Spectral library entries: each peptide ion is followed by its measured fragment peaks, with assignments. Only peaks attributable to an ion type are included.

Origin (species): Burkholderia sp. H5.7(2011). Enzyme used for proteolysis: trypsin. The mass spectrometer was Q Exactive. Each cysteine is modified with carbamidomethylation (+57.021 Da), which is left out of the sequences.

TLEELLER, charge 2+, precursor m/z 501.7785
74.061 69 a1
84.045 50 Imm-E-H2O
86.097 331 Imm-L/I
102.055 31 Imm-E
158.092 12 y1-NH3
175.119 145 y1
187.144 999 a2
215.139 227 b2
231.098 12 int. EE-CO
241.081 11 int. EE-H2O
243.134 51 int. LE
259.093 28 int. EE
287.135 22 y2-NH3
304.161 55 y2
326.171 25 b3-H2O
344.182 20 b3
354.165 21 int. LEE-H2O
372.176 33 int. LEE
400.220 23 y3-NH3
417.246 83 y3
485.262 11 int. LEEL
530.331 127 y4
641.363 22 y5-H2O
659.373 189 y5
770.404 60 y6-H2O
788.416 525 y6
901.506 27 y7
Confidence in the match: near certain